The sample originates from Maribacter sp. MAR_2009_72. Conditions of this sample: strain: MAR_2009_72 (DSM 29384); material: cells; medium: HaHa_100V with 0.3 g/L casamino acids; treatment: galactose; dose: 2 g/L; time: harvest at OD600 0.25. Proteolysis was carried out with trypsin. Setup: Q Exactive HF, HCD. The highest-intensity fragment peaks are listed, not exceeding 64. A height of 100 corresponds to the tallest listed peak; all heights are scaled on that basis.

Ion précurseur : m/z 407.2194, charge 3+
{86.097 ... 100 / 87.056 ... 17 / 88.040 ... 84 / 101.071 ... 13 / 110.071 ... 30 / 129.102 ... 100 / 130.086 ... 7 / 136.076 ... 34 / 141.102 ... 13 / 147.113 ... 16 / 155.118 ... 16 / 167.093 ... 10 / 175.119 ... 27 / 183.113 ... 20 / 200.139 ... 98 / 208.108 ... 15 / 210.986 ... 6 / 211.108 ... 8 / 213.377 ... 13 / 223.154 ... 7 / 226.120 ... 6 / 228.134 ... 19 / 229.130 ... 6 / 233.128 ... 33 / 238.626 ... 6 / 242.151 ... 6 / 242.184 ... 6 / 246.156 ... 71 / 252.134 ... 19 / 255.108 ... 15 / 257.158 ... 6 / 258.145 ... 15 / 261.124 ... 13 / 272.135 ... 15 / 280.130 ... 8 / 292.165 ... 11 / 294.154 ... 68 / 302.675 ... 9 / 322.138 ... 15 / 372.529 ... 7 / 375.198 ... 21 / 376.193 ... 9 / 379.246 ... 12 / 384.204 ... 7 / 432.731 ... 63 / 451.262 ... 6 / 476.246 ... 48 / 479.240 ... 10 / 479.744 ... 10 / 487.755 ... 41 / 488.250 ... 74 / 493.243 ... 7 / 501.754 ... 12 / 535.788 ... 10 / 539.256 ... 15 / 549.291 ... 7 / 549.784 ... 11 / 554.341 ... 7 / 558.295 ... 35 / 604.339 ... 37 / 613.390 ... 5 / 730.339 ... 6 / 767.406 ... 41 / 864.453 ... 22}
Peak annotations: 175.12 [y1]; 246.16 [y2]; 375.20 [y3]; 476.25 [y4]; 238.63 [y4++]; 604.34 [y5]; 302.68 [y5++]; 767.41 [y6]; 384.20 [y6++]; 864.45 [y7]; 432.73 [y7++]; 228.13 [b2]; 487.76 [b8++]; 229.13 [y2-NH3]; 488.25 [y8-NH3++]; 211.11 [b2-NH3]; 479.24 [b8-NH3++]; 87.06 [a1]; 200.14 [a2]; 226.12 [internal QP]; 233.13 [internal PY-CO]; 242.15 [internal IQ]; 261.12 [internal PY]; 292.17 [internal YK]; 86.10 [Imm-L/I]; 101.07 [Imm-Q]; 136.08 [Imm-Y]; 479.74 [b8-NH3++ isotope]
Candidates, best first:
1. NIQPYKTEAR 99%
PTMs: none; Precursor error: +0.6 ppm; Matched intensity: 56%; Backbone bonds with an ion: 8 of 9; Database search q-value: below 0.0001; Order taken from the database: N1-I2